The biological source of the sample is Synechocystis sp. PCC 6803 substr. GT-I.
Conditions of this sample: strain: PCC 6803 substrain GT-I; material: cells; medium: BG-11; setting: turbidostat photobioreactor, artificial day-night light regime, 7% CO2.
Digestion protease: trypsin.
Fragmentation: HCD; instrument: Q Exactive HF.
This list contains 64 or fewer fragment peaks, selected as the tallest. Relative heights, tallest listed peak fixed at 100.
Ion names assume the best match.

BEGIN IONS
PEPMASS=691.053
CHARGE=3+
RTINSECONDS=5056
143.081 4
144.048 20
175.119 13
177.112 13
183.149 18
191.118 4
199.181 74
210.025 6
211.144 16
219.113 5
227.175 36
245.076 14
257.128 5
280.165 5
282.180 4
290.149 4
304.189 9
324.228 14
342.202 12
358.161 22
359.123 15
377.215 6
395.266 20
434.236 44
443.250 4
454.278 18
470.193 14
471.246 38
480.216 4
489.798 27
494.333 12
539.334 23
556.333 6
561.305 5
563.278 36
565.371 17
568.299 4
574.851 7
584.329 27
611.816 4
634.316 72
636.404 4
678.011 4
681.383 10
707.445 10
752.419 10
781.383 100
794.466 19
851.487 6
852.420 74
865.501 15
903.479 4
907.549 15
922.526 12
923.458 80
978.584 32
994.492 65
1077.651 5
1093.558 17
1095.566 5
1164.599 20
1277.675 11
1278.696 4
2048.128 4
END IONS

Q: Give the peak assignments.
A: 175.119 is y_1 +R; 377.215 is y_3 +TT; 434.236 is y_4 +G; 563.278 is y_5 +E; 634.316 is y_6 +A; 781.383 is y_7 +F; 852.420 is y_8 +A; 923.458 is y_9 +A; 994.492 is y_10 +A; 1093.558 is y_11 +V; 1164.599 is y_12 +A; 1277.675 is y_13 +L; 227.175 is b_2 +LI; 342.202 is b_3 +D; 471.246 is b_4 +E; 584.329 is b_5 +I; 681.383 is b_6 +P; 794.466 is b_7 +I; 907.549 is b_8 +L; 978.584 is b_9 +A; 1077.651 is b_10 +V; 199.181 is a_2; 443.250 is a_4; 556.333 is a_5; 143.081 is internal AA; 183.149 is internal IP-CO; 191.118 is internal AF-CO; 211.144 is internal IP; 219.113 is internal AF; 245.076 is internal DE; 290.149 is internal AAF; 324.228 is internal IPI; 358.161 is internal IDE; 395.266 is internal PILA; 494.333 is internal PILAV; 565.371 is internal PILAVA

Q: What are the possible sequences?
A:
#1 LIDEIPILAVAAAFAEGTTR, 0.99

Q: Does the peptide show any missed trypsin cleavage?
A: No, none.

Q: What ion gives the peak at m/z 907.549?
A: The signal at m/z 907.549 corresponds to b_8, namely the first 8 residues (LIDEIPIL), charge 1+.

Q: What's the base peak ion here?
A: The peak at m/z 781.383 belongs to y_7, i.e. the last 7 residues (FAEGTTR), charge 1+.